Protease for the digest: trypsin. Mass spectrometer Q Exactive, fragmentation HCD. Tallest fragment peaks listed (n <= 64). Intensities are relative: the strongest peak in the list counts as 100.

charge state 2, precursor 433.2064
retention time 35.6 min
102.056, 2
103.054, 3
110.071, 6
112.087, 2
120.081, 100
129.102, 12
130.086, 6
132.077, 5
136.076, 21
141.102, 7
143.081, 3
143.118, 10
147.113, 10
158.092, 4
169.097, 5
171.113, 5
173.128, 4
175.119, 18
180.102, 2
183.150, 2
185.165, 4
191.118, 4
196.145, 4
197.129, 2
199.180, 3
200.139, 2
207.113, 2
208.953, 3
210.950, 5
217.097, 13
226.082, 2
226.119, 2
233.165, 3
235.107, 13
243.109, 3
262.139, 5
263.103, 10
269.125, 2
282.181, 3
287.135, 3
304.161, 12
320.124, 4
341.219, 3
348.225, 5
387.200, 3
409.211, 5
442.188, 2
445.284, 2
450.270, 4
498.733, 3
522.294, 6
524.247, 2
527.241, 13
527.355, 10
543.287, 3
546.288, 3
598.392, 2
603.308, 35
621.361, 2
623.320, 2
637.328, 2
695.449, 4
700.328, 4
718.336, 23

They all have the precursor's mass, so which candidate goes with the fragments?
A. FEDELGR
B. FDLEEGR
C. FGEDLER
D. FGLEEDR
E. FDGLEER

Choice E, FDGLEER.

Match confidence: very high, 98%
Ions assigned: 120.08: immonium F, 603.31: y5, 718.34: y6, 175.12: y1, 235.11: a2, 304.16: y2, 143.12: int. GL-28, 263.10: b2, 171.11: int. GL, 700.33: y6-18, 158.09: y1-17, 320.12: b3, 546.29: y4, 287.14: y2-17, 112.09: immonium R-17, 102.06: immonium E